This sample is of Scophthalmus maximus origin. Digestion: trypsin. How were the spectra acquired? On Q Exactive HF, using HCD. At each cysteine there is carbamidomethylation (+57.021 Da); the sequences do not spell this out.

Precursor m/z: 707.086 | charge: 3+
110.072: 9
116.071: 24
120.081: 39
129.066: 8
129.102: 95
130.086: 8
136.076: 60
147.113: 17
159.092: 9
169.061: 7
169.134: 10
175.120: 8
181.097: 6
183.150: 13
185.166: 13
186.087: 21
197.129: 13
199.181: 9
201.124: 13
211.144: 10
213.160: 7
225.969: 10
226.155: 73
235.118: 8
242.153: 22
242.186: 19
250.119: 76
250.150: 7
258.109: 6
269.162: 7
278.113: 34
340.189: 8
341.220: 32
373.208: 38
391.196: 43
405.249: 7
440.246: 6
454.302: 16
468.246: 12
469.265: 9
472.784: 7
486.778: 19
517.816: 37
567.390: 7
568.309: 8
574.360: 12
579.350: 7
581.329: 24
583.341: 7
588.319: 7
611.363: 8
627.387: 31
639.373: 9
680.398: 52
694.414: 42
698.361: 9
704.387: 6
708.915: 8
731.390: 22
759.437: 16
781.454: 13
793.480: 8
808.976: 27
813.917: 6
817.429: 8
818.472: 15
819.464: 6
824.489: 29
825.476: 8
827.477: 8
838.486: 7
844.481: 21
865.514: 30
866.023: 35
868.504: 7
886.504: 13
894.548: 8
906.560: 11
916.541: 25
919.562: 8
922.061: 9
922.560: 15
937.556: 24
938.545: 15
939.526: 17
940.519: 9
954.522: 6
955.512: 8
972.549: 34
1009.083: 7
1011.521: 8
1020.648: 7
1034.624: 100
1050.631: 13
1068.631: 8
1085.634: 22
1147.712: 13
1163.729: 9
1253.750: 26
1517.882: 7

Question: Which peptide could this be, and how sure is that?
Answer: {"LKYPTQLQLPLEQILPKP": "99%"}

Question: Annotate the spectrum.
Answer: 116.071 [y1], 341.220 [y3], 454.302 [y4], 567.390 [y5], 824.489 [y7], 937.556 [y8], 1034.624 [y9], 517.816 [y9^2+], 1147.712 [y10], 574.360 [y10^2+], 939.526 [y16^2+], 242.186 [b2], 405.249 [b3], 844.481 [b7], 972.549 [b8], 486.778 [b8^2+], 1085.634 [b9], 938.545 [b16^2+], 226.155 [y2-H2O], 919.562 [y8-H2O], 827.477 [b7-NH3], 955.512 [b8-NH3], 583.341 [b10-NH3^2+], 639.373 [b11-H2O^2+], 704.387 [b12-NH3^2+], 340.189 [int(PLE)], 468.246 [int(PLEQ)], 568.309 [int(PTQLQ)], 581.329 [int(PLEQI)], 694.414 [int(PLEQIL)], 136.076 [imm. Y]
Likely co-fragmented peptide: NYLLVTYPHIIIPPLPEK, charge 3, m/z 707.41; its peaks: 147.113 [y1], 278.113 [b2], 373.208 [y3], 391.196 [b3], 680.398 [y6], 793.480 [y7], 906.560 [y8]